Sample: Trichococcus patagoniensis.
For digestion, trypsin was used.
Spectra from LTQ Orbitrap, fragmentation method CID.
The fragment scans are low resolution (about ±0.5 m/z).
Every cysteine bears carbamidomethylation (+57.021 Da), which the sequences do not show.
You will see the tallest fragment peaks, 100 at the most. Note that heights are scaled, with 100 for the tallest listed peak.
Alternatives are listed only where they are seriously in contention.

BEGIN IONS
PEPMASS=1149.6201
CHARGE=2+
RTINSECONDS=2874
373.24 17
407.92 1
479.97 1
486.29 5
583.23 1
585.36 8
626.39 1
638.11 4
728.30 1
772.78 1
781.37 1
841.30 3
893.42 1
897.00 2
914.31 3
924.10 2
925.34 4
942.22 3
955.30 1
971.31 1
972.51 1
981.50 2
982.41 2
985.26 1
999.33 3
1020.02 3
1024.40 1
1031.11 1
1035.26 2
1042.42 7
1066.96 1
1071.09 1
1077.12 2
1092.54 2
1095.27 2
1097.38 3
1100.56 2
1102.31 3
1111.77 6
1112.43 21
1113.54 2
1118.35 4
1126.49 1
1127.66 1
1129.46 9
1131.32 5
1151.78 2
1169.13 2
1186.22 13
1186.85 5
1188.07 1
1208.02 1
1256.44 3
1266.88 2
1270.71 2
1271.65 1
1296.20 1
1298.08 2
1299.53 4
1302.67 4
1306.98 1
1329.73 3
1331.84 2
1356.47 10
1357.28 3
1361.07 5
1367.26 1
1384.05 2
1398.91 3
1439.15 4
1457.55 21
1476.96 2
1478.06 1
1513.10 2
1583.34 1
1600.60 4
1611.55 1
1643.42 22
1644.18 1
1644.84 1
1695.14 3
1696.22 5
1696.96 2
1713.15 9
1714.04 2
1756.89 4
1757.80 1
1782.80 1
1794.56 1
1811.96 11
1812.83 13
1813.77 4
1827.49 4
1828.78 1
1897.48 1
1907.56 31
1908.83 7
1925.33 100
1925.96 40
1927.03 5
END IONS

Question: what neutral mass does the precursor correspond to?
(m/z − 1.00728) × 2 = 2297.226 Da.

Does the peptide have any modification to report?
No modification to report.

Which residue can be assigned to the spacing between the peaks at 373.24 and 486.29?
Observed difference: 113.05. Matching residue: leucine or isoleucine (L/I). Residue mass: 113.08.

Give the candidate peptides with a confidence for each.
NAGDIALWTGIGSGAESIVIPEK [0.90]

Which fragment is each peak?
{"y3": 373.24, "y4": 486.29, "y5": 585.36, "b7-NH3": 638.11, "b8": 841.30, "b9-NH3": 925.34, "b9": 942.22, "b10-H2O": 981.50, "b10": 999.33, "y10": 1042.42, "b11": 1112.43, "b11 iso1": 1113.54, "y11": 1129.46, "y12": 1186.22, "b13": 1256.44, "y13": 1299.53, "y14": 1356.47, "y14 iso1": 1357.28, "y15": 1457.55, "b17": 1600.60, "y16": 1643.42, "y17": 1756.89, "y17 iso1": 1757.80, "b20-NH3": 1908.83, "b20": 1925.96, "b20 iso1": 1927.03}